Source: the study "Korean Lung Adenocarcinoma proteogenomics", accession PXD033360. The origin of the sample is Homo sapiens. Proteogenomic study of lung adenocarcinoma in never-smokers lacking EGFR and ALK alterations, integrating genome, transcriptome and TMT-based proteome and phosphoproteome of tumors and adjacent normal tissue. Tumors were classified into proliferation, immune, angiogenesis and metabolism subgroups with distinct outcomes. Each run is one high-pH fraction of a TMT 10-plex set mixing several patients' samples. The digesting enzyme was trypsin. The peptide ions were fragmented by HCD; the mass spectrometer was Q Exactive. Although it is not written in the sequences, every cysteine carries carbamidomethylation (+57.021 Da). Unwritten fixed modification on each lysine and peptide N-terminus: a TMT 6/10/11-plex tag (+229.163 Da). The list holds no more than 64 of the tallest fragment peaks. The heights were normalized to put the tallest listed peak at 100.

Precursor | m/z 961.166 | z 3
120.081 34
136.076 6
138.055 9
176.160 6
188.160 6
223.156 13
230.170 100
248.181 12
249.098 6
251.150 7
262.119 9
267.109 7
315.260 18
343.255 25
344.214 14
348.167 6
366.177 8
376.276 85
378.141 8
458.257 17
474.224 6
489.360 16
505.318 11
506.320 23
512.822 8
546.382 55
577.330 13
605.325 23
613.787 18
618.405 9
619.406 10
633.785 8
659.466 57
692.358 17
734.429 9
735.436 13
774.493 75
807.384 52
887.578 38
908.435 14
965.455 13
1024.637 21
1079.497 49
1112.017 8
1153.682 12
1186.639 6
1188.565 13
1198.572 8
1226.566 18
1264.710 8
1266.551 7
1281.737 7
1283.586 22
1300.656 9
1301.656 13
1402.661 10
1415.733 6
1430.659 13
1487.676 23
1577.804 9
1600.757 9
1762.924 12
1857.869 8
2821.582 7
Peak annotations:
Imm-F	120.081
int(HI-CO)	223.156
intact tag	230.170
int(EH-H2O)	249.098
int(HI)	251.150
int(NF)	262.119
int(EH)	267.109
b1	344.214
int(HID)	366.177
y1	376.276
b2	458.257
y2	489.360
y7(2+)	512.822
y3	546.382
a3	577.330
b3	605.325
y4	659.466
b4	692.358
y5	774.493
b5	807.384
y6	887.578
b6	908.435
b7	965.455
y7	1024.637
b8	1079.497
b18(2+)	1112.017
y8	1153.682
b20-NH3(2+)	1188.565
a9	1198.572
b9	1226.566
y9-NH3	1264.710
b10-NH3	1266.551
y9	1281.737
b10	1283.586
a11	1402.661
b11	1430.659
b12	1487.676
b13	1600.757
b15	1857.869
Proposed peptides:
1. NNFSDTGNFGFGIQEHIDLGIK, high
Modified residues: only the fixed ones
Molecular formula: C124[13C]8H199N31[15N]2O39
Monoisotopic mass: 2880.4812 Da
Explained intensity: 78%
Bond coverage: 21 of 21
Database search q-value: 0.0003
Organism: Homo sapiens
Neutral mass: 2880.476 Da
Order not fixed by the main ion series: none